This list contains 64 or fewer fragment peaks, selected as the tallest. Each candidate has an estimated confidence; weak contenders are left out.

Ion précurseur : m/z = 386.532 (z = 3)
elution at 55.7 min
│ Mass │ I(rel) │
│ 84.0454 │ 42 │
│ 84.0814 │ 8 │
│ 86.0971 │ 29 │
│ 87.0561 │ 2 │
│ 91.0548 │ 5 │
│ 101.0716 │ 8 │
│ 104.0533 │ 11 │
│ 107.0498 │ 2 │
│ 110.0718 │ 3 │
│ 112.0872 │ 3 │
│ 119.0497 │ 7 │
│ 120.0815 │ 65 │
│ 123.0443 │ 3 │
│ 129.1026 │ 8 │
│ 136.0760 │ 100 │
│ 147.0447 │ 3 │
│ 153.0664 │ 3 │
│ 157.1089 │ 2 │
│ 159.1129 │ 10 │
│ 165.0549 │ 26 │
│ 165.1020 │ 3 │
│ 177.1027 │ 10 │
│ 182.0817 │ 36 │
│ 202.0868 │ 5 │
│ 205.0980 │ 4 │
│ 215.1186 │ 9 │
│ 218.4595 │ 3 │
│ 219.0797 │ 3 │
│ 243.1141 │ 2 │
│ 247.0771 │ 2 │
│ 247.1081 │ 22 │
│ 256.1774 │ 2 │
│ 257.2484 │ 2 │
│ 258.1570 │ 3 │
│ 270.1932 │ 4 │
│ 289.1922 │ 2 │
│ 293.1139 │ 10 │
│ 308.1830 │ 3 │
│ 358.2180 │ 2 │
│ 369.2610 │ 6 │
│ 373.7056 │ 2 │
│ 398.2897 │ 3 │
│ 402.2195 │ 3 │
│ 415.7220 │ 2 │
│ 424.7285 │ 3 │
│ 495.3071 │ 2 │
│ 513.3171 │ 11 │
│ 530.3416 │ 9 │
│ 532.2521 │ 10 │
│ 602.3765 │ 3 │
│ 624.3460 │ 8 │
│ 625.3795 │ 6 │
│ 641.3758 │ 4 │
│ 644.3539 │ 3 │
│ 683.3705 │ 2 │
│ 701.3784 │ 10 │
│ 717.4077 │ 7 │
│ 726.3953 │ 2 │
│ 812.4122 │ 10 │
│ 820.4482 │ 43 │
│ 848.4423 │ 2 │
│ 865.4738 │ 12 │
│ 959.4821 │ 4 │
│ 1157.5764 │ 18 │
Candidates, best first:
1. RLKDMGFQY 99%
Monoisotopic mass: 1156.5699 Da; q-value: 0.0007; From protein: ADP-ribosyl cyclase/cyclic ADP-ribose hydrolase 2 (BST1, Q10588); Position in protein: 249-257; Measured neutral mass: 1156.574 Da; Order not fixed by the main ion series: R1-L2
Explained peaks:
84.0454: Imm-Q-NH3
84.0814: Imm-K-NH3
86.0971: Imm-L/I
101.0716: Imm-Q
104.0533: Imm-M
112.0872: Imm-R-NH3
120.0815: Imm-F
136.0760: Imm-Y
177.1027: int(GF-CO)
182.0817: y1
205.0980: int(GF)
219.0797: int(DM-CO)
247.0771: int(DM)
270.1932: b2
293.1139: y2-NH3
398.2897: b3
415.7220: b7-H2O^2
424.7285: b7^2
495.3071: b4-H2O
513.3171: b4
644.3539: b5
683.3705: b6-H2O
701.3784: b6
820.4482: a7
848.4423: b7
959.4821: b8-NH3
1157.5764: precursor

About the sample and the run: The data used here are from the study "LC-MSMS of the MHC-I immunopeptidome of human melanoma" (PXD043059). Species: Homo sapiens. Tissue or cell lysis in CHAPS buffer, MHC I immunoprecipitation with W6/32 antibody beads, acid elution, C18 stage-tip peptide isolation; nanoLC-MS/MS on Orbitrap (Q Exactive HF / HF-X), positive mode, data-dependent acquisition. Conditions of this sample: extract: MHC class I immunoprecipitated peptides. Peptides analyzed as is, no protease digest.